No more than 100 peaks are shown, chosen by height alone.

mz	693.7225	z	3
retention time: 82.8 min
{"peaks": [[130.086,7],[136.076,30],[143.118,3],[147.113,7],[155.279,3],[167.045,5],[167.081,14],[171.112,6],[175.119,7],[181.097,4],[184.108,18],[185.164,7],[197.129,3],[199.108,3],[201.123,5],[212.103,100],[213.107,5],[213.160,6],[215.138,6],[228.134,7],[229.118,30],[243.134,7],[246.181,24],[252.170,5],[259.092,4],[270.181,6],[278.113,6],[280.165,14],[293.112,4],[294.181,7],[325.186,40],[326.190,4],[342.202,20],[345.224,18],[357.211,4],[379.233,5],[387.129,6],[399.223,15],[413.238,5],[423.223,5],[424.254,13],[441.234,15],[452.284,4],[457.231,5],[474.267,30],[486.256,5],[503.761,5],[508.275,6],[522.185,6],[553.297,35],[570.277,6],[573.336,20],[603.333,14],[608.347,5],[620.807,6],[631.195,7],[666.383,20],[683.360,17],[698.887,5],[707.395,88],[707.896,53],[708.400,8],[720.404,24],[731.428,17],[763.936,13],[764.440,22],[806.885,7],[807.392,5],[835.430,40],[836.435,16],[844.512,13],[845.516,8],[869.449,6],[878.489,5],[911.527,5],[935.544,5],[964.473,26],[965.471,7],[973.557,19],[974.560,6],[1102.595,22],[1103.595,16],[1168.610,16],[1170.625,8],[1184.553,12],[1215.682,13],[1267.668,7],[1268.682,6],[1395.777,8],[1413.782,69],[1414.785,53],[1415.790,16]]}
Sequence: (+57.02)-PGIVELPTLEELKVEEVK (prob. 0.75)
Neutral mass: 2078.146 Da
Marked peaks:
- 147.113: y(1)
- 246.181: y(2)
- 603.333: y(5)
- 731.428: y(6)
- 844.512: y(7)
- 973.557: y(8)
- 1102.595: y(9)
- 1215.682: y(10)
- 608.347: y(10)²⁺
- 1413.782: y(12)
- 707.395: y(12)²⁺
- 763.936: y(13)²⁺
- 212.103: b(2)
- 325.186: b(3)
- 424.254: b(4)
- 553.297: b(5)
- 666.383: b(6)
- 130.086: y(1)-NH3
- 357.211: y(3)-H2O
- 486.256: y(4)-H2O
- 1395.777: y(12)-H2O
- 698.887: y(12)-NH3²⁺
- 184.108: a(2)
- 143.118: internal-GI-CO
- 171.112: internal-GI
- 181.097: internal-PT-H2O
- 185.164: internal-IV-CO
- 197.129: internal-TL-H2O
- 199.108: internal-PT
- 201.123: internal-VE-CO
- 213.160: internal-IV
- 215.138: internal-TL
- 229.118: internal-VE
- 243.134: internal-EL
- 259.092: internal-EE
- 270.181: internal-GIV
- 342.202: internal-IVE
- 399.223: internal-GIVE
- 441.234: internal-ELPT
- 457.231: internal-VEEV
- 570.277: internal-PTLEE
- 683.360: internal-PTLEEL
- 213.107: b(2) isotope
- 326.190: b(3) isotope
- 707.896: y(12)²⁺ isotope
- 708.400: y(12)²⁺ 2nd isotope
- 764.440: y(13)²⁺ isotope
- 845.516: y(7) isotope
- 974.560: y(8) isotope
- 1103.595: y(9) isotope
- 1414.785: y(12) isotope
- 1415.790: y(12) 2nd isotope

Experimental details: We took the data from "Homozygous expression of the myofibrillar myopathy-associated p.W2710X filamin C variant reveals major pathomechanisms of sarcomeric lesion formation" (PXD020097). Species of origin: Mus musculus. Laser microdissection of type I and II soleus fiber sarcoplasm; formic acid lysis, reduction/alkylation, tryptic digestion; ~200 ng peptides on UltiMate 3000 nano LC coupled to Q Exactive, label-free DDA; Mascot search, spectral counting. The sample: material: soleus muscle fiber sarcoplasm, laser-microdissected; extract: tryptic digest. Proteolysis: trypsin. Data were collected on Q Exactive.